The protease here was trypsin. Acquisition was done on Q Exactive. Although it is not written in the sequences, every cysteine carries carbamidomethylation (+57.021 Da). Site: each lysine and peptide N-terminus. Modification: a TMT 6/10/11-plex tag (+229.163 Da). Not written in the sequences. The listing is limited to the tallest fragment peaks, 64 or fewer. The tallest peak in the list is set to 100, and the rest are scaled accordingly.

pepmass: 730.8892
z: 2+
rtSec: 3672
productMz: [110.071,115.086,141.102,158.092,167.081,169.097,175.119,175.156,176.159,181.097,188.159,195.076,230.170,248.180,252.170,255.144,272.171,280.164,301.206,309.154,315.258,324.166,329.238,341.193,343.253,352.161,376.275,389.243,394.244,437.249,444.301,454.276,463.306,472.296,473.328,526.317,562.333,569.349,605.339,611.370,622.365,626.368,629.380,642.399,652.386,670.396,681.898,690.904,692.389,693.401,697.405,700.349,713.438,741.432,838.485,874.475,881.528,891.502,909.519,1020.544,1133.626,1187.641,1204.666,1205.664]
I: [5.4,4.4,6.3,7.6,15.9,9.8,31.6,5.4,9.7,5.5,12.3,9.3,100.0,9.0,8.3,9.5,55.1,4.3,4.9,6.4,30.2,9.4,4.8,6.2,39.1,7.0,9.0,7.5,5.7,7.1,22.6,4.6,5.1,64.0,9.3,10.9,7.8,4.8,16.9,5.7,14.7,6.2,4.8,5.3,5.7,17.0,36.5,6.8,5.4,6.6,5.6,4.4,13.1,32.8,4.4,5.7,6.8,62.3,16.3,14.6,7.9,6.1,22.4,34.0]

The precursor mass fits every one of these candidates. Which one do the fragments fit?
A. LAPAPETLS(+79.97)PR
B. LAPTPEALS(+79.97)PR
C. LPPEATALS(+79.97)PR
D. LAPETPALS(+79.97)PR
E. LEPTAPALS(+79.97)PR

E.

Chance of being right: 99%
Peak assignments: 141.102 (internal AP-CO); 158.092 (y1-NH3); 169.097 (internal AP); 175.119 (y1); 230.170 (cleaved tag); 255.144 (y2-NH3); 272.171 (y2); 315.258 (a1); 341.193 (y3-H3PO4); 343.253 (b1); 352.161 (y6-NH3(2+)); 444.301 (a2); 454.276 (y4-H3PO4); 472.296 (b2); 569.349 (b3); 622.365 (y6-H3PO4); 642.399 (a4); 652.386 (b4-H2O); 670.396 (b4); 681.898 (precursor-H3PO4(2+)); 693.401 (y7-H3PO4); 713.438 (a5); 741.432 (b5); 838.485 (b6); 881.528 (a7); 909.519 (b7); 1020.544 (y10-H3PO4)